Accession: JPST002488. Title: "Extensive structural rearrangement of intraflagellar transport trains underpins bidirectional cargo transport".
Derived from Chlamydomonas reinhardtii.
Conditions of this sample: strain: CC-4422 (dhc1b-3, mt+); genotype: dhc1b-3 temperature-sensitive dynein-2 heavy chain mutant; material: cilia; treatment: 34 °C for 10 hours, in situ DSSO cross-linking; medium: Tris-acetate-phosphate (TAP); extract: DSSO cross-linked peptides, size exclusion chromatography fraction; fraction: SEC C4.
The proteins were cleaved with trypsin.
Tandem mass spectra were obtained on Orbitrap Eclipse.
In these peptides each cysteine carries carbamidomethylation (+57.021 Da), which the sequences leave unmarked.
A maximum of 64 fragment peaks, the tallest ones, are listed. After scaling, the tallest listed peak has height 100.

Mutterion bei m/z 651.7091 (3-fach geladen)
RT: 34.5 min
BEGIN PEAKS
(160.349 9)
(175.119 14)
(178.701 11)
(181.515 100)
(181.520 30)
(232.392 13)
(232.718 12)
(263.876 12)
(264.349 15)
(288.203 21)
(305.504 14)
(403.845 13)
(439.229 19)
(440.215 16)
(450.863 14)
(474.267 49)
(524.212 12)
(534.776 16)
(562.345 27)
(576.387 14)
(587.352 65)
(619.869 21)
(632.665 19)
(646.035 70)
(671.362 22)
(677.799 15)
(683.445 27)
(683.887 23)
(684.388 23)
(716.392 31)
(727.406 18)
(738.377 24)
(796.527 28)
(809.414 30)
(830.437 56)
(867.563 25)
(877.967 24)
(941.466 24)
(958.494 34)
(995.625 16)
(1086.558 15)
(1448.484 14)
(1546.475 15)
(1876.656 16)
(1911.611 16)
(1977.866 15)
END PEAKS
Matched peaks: 175.119 = y1 | 288.203 = y2 | 474.267 = y4 | 587.352 = y5 | 716.392 = y6 | 830.437 = y7 | 958.494 = y8 | 1086.558 = y9 | 671.362 = y12(2+) | 683.445 = b6 | 796.527 = b7 | 867.563 = b8 | 995.625 = b9 | 562.345 = b10(2+) | 683.887 = b12(2+) | 941.466 = y8-17 | 534.776 = y9-18(2+) | 646.035 = precursor-17(3+) | 684.388 = b12(2+)+i
Peptide: KLKEIALAQQNELGELR 99%
Mods: none | Precursor mass error: -0.0 ppm | Measured neutral mass: 1952.105 Da | Residues whose order the peaks leave open: K1-I5, G14-E15